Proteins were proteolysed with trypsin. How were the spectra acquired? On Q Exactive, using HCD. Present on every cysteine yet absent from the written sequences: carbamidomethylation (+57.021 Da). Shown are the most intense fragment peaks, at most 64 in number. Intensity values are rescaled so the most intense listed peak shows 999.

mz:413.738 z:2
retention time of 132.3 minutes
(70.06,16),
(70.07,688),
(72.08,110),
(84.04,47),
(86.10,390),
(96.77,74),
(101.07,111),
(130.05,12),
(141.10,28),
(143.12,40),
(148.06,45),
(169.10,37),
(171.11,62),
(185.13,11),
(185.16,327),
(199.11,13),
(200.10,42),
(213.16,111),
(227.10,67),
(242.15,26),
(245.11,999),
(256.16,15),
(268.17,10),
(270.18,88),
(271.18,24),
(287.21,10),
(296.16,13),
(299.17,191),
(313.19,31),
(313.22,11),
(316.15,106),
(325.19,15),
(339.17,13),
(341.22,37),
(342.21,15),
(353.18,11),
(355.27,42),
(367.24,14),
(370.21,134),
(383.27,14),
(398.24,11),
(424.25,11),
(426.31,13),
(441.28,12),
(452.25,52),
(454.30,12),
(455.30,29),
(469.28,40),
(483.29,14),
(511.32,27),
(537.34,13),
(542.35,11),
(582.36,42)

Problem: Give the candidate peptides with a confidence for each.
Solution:
1) LQLVGAPE	fairly high

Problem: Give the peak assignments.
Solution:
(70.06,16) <n/a>,
(70.07,688) <P immonium>,
(72.08,110) <V immonium>,
(84.04,47) <E-H2O immonium>,
(86.10,390) <L/I immonium>,
(96.77,74) <n/a>,
(101.07,111) <Q immonium>,
(130.05,12) <y1-H2O>,
(141.10,28) <internal AP-CO>,
(143.12,40) <n/a>,
(148.06,45) <y1>,
(169.10,37) <internal AP>,
(171.11,62) <n/a>,
(185.13,11) <n/a>,
(185.16,327) <internal LV-CO>,
(199.11,13) <n/a>,
(200.10,42) <n/a>,
(213.16,111) <internal LV>,
(227.10,67) <y2-H2O>,
(242.15,26) <b2>,
(245.11,999) <y2>,
(256.16,15) <n/a>,
(268.17,10) <n/a>,
(270.18,88) <internal LVG>,
(271.18,24) <n/a>,
(287.21,10) <n/a>,
(296.16,13) <n/a>,
(299.17,191) <n/a>,
(313.19,31) <n/a>,
(313.22,11) <n/a>,
(316.15,106) <y3>,
(325.19,15) <internal VGAP>,
(339.17,13) <n/a>,
(341.22,37) <internal QLV>,
(342.21,15) <n/a>,
(353.18,11) <n/a>,
(355.27,42) <n/a>,
(367.24,14) <n/a>,
(370.21,134) <n/a>,
(383.27,14) <n/a>,
(398.24,11) <internal QLVG>,
(424.25,11) <n/a>,
(426.31,13) <a4>,
(441.28,12) <n/a>,
(452.25,52) <n/a>,
(454.30,12) <b4>,
(455.30,29) <n/a>,
(469.28,40) <n/a>,
(483.29,14) <n/a>,
(511.32,27) <b5>,
(537.34,13) <n/a>,
(542.35,11) <n/a>,
(582.36,42) <b6>